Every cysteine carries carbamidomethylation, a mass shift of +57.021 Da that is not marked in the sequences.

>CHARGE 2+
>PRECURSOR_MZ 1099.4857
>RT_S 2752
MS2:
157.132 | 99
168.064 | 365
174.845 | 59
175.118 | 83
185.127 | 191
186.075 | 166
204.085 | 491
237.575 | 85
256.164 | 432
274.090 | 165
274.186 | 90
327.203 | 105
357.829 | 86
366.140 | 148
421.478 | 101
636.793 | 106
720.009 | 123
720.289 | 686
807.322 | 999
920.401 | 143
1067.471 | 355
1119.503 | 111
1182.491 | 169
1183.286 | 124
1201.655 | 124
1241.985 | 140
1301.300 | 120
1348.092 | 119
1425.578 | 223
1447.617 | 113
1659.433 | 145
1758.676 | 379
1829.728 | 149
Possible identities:
#1 AIAIASDMQDDFISPCGACR (confidence 0.99)
Molecular formula: C90H144N26O32S3; Theoretical neutral mass: 2196.9602 Da; Precursor error: -1.5 ppm; Explained intensity: 56%; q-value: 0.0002; Protein: Cytidine deaminase (CDA, P32320); Residues: 84-103; Protein's organism: Homo sapiens
Annotated peaks: 157.132: a2, 175.118: y1, 185.127: b2, 256.164: b3, 720.289: y6, 807.322: y7, 920.401: y8, 1067.471: y9, 1182.491: y10, 1425.578: y12, 1758.676: y15, 1829.728: y16

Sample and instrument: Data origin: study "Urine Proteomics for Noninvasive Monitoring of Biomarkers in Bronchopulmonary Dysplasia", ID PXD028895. The sample was taken from Homo sapiens. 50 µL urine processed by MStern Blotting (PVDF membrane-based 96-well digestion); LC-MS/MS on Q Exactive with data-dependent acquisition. Sample details: material: urine; time: within 72 hours of birth; extract: MStern Blotting tryptic digest. Protease for the digest: trypsin. Acquired on Q Exactive with HCD.